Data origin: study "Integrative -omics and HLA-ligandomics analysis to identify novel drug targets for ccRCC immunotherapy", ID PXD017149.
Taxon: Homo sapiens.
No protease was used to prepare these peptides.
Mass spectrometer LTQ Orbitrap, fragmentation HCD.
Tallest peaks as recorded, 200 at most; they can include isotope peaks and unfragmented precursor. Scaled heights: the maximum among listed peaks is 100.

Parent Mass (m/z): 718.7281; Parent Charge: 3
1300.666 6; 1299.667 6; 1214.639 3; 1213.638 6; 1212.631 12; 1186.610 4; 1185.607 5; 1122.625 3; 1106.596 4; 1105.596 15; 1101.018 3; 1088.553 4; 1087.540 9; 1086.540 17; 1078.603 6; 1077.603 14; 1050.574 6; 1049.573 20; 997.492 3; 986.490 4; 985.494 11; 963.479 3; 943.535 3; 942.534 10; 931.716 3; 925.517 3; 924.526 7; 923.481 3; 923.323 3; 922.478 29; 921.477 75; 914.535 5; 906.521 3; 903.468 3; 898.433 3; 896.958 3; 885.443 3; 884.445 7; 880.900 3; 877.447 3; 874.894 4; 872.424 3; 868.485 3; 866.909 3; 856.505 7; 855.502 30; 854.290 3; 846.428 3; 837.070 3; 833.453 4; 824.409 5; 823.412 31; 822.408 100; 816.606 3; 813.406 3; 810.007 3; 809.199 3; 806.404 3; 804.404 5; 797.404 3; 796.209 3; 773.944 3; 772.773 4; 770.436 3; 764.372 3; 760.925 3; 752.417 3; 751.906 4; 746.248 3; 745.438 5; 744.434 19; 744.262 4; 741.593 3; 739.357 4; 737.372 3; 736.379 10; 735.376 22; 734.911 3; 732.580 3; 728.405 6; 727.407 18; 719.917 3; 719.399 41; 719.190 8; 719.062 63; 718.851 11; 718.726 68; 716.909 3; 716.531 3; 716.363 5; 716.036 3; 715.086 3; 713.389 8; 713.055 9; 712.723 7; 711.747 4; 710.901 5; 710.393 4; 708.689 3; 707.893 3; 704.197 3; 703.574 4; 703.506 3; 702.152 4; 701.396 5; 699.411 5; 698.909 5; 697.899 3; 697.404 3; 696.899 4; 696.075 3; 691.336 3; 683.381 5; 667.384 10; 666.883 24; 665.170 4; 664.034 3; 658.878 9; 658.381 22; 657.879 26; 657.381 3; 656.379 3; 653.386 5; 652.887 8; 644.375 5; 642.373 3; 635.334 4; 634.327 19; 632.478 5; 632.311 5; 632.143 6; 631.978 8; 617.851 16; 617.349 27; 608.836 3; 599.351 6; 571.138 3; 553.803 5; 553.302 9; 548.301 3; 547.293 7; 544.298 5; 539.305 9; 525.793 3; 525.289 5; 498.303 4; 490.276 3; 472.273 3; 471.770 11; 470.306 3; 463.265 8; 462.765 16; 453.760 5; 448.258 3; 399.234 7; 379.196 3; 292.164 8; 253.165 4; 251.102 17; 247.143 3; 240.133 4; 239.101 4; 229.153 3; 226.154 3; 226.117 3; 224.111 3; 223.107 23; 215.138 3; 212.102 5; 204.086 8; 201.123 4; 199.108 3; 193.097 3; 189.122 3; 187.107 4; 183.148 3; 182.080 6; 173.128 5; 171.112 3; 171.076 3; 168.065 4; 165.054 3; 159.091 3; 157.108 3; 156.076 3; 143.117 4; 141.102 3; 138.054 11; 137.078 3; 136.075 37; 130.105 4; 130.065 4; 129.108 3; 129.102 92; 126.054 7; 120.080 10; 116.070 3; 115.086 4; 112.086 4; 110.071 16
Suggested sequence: [Acetyl]-SIRVTQKSYKVSTSGPRAF (prob. 99%)
Formula: C95H156N28O29 | Mass error: +1.5 ppm | Matched intensity: 64% | Bonds covered: 13 of 18 | Protein match: Keratin, type II cytoskeletal 8 (KRT8, P05787) | Location: 2-20 | Organism: Homo sapiens | Observed mass: 2153.162 Da
Matched peaks:
822.408: y8
921.477: y9
718.726: precursor(3+)
719.062: precursor(3+) isotope
719.399: precursor(3+) 2nd isotope
136.075: immonium Y
823.412: y8 isotope
855.502: b7
922.478: y9 isotope
617.349: b10(2+)
657.879: b11-H2O(2+)
666.883: b11(2+)
223.107: int SY-CO
735.376: y7
658.381: b11-H2O(2+) isotope
1049.573: y10
634.327: y6
727.407: b6
251.102: int SY
617.851: b10(2+) isotope
462.765: b8-H2O(2+)
1105.596: b9
1077.603: a9
1212.631: y11
471.770: b8(2+)
667.384: b11(2+) isotope
942.534: b8
120.080: immonium F
736.379: y7 isotope
713.055: precursor-H2O(3+) isotope
553.302: b9(2+)
658.878: b11-H2O(2+) 2nd isotope
292.164: int YK
463.265: b8-H2O(2+) isotope
713.389: precursor-H2O(3+) 2nd isotope
712.723: precursor-H2O(3+)
856.505: b7 isotope
547.293: y5
924.526: b8-H2O
399.234: b3
599.351: b5
1050.574: y10 isotope
728.405: b6 isotope
1299.667: y12
1213.638: y11 isotope
1078.603: a9 isotope
1300.666: y12 isotope
824.409: y8 2nd isotope
553.803: b9(2+) isotope
804.404: y8-H2O
699.411: a6
525.289: y10(2+)
544.298: b9-H2O(2+)
173.128: int VT-CO
701.396: b12-H2O(2+)
914.535: a8
1106.596: b9 isotope
201.123: int VT
635.334: y6 isotope
187.107: int VS
710.393: b12(2+)
498.303: b4
112.086: immonium R-NH3
215.138: a2
472.273: b8(2+) isotope
903.468: y9-H2O
379.196: int KSY
490.276: y4
137.078: immonium Y isotope
548.301: y5 isotope
1214.639: y11 2nd isotope
470.306: a4
525.793: y10(2+) isotope
943.535: b8 isotope
923.481: y9 2nd isotope
760.925: b13(2+)
608.836: b10-NH3(2+)
224.111: int SY-CO isotope